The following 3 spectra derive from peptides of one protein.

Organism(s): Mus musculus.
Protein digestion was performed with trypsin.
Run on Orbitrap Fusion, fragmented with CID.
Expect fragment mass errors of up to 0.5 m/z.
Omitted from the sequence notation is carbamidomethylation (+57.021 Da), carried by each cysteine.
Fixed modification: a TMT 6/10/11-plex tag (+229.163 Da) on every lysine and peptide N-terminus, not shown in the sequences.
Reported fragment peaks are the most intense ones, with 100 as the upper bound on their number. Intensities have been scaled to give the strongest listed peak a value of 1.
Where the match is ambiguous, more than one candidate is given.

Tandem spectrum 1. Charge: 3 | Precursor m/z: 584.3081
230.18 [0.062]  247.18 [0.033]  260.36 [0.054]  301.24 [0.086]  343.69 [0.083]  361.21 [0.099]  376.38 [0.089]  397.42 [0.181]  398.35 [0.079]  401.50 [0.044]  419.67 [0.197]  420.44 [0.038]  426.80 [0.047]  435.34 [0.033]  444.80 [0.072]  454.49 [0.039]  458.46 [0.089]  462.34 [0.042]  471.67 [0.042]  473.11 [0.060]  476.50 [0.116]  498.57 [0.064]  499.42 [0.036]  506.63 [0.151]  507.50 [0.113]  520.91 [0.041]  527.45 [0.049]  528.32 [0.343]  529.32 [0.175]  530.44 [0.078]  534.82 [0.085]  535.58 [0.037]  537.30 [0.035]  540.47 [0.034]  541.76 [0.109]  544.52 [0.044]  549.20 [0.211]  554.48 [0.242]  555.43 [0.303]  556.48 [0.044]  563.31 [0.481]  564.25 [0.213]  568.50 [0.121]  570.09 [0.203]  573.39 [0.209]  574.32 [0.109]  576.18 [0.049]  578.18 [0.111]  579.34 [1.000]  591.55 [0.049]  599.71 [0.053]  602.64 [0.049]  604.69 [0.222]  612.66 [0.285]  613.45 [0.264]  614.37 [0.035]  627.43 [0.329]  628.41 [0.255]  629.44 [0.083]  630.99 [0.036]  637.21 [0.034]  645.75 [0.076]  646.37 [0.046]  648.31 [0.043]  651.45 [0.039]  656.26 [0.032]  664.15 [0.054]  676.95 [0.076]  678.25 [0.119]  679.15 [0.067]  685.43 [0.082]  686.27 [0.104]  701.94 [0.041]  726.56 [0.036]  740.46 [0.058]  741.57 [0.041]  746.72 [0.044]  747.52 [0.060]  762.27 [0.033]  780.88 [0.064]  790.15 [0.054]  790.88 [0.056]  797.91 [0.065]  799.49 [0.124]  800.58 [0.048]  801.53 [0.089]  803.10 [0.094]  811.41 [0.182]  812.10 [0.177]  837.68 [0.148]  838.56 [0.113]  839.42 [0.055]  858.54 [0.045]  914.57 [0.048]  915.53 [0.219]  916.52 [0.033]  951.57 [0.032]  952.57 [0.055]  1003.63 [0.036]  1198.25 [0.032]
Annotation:
* 260.36 = y(2)
* 397.42 = y(3)
* 528.32 = y(4)
* 627.43 = y(5)
* 740.46 = y(6)
* 837.68 = y(7)
* 419.67 = y(7)++
* 951.57 = y(8)
* 476.50 = y(8)++
* 301.24 = b(1)
* 554.48 = b(4)
* 685.43 = b(5)
* 914.57 = b(7)
* 506.63 = b(8)++
* 612.66 = b(10)++
* 678.25 = b(11)++
* 801.53 = b(13)-H2O++
Call: APGVMDNPLVMHQL (confident)

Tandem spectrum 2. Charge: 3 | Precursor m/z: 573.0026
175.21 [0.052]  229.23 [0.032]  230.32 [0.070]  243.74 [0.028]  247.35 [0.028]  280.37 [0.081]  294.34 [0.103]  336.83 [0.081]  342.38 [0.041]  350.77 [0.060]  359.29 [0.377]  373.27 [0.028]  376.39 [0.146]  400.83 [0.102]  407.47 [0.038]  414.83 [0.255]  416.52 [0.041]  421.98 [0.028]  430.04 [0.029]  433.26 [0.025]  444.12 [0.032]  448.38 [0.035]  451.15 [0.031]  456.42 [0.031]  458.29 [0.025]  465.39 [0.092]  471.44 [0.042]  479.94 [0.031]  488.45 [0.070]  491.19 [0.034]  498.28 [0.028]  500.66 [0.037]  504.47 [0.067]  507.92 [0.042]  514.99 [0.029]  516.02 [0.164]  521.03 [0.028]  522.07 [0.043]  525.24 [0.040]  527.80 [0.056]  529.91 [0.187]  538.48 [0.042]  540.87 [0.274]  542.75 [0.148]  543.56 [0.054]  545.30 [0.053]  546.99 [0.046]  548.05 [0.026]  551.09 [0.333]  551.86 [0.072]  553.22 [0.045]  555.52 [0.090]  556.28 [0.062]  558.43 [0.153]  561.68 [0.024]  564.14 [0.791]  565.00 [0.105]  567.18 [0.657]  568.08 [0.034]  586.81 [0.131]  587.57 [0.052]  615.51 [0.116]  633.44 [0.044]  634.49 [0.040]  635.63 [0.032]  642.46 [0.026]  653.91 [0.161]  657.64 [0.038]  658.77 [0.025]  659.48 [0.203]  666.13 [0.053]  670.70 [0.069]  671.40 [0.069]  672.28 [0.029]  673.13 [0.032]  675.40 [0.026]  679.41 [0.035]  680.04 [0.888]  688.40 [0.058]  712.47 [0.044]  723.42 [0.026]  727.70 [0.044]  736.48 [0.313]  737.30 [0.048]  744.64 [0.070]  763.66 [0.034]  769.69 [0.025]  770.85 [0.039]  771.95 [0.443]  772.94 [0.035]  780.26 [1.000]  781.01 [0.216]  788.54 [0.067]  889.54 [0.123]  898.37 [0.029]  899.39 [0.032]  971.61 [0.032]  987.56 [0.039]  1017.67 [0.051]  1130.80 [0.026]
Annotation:
* 175.21 = y(1)
* 359.29 = y(3)
* 488.45 = y(4)
* 545.30 = y(5)
* 659.48 = y(6)
* 788.54 = y(7)
* 889.54 = y(8)
* 1017.67 = y(9)
* 1130.80 = y(10)
* 294.34 = b(1)++
* 414.83 = b(3)++
* 465.39 = b(4)++
* 529.91 = b(5)++
* 586.81 = b(6)++
* 615.51 = b(7)++
* 680.04 = b(8)++
* 736.48 = b(9)++
* 771.95 = b(10)++
* 567.18 = precursor-H2O+++
Call: KLQTENGELAR (confident)

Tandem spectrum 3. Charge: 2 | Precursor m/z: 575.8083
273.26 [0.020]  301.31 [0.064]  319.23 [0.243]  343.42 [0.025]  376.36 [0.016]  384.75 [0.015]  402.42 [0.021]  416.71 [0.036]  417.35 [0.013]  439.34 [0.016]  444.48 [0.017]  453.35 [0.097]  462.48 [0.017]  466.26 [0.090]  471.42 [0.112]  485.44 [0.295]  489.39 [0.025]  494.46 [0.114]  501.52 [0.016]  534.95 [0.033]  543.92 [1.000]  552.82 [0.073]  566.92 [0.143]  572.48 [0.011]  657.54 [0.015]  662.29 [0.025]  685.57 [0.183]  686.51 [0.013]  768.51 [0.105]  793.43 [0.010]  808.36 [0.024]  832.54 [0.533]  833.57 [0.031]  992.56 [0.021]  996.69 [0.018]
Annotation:
* 319.23 = y(2)
* 466.26 = y(3)
* 808.36 = y(7)
* 343.42 = b(1)
* 572.48 = b(4)
* 685.57 = b(5)
* 832.54 = b(6)
* 485.44 = b(7)++
* 301.31 = y(2)-H2O
* 566.92 = precursor-H2O++
* 686.51 = b(5) M+1
* 833.57 = b(6) M+1
Call: LTGAIM[+15.9949]HY (confident)

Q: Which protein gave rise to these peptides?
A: Myosin-6 (Myh6, Q02566).